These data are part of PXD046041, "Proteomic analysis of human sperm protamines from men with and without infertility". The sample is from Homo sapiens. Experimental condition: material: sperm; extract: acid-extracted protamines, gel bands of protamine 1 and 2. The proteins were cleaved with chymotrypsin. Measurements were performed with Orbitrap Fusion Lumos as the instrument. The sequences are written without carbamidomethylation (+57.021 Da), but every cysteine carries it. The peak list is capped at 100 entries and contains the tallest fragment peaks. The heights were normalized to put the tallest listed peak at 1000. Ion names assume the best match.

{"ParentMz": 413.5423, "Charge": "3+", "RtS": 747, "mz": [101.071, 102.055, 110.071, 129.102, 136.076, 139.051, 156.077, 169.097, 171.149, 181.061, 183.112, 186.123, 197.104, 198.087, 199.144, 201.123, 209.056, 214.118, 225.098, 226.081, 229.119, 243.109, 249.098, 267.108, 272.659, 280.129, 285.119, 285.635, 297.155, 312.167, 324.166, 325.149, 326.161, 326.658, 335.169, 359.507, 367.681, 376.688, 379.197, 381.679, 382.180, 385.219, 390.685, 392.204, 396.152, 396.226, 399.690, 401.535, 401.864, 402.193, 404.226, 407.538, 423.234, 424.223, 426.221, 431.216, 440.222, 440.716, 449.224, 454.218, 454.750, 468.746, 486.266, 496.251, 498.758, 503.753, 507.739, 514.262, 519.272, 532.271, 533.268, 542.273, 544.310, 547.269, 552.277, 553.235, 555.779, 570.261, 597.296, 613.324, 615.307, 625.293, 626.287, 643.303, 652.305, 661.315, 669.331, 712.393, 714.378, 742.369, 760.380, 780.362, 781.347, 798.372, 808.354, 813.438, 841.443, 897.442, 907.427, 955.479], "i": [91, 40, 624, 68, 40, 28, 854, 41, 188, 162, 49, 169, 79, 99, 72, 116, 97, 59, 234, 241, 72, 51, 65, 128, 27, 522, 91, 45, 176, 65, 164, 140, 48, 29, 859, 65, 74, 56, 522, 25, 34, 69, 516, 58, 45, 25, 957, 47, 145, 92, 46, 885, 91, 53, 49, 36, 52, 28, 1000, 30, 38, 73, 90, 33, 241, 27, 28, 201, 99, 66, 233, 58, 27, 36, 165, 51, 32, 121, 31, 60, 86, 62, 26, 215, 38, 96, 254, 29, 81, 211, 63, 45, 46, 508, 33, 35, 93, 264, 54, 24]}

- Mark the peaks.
  156.077  y1
285.119  y2
570.261  y4
285.635  y4(2+)
669.331  y5
335.169  y5(2+)
798.372  y6
399.690  y6(2+)
897.442  y7
449.224  y7(2+)
498.758  y8(2+)
555.779  y9(2+)
243.109  b2
542.273  b9(2+)
267.108  y2-H2O
396.152  y3-H2O
553.235  y4-NH3
652.305  y5-NH3
326.161  y5-H2O(2+)
326.658  y5-NH3(2+)
780.362  y6-H2O
781.347  y6-NH3
390.685  y6-H2O(2+)
440.222  y7-H2O(2+)
547.269  y9-NH3(2+)
225.098  b2-H2O
226.081  b2-NH3
324.166  b3-H2O
325.149  b3-NH3
423.234  b4-H2O
424.223  b4-NH3
552.277  b5-H2O
404.226  b7-H2O(2+)
468.746  b8-H2O(2+)
533.268  b9-H2O(2+)
101.071  a1
407.538  p-H2O(3+)
171.149  int. VV-CO
186.123  int. NV-CO
199.144  int. VV
201.123  int. VE-CO
214.118  int. NV
229.119  int. VE
385.219  int. EVR
514.262  int. EVRE
102.055  E immonium
110.071  H immonium

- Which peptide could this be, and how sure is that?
  QNVVEVREEH
ID confidence: secure

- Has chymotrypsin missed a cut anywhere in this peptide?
  No.

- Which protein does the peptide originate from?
  Semenogelin-1 (SEMG1, P04279), residues 221 to 230.

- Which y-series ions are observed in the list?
  y1, y2, y4, y5, y6, y7, y8 and y9.

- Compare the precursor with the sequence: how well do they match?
  m/z (calc) = 413.5423; error = 0.0 ppm.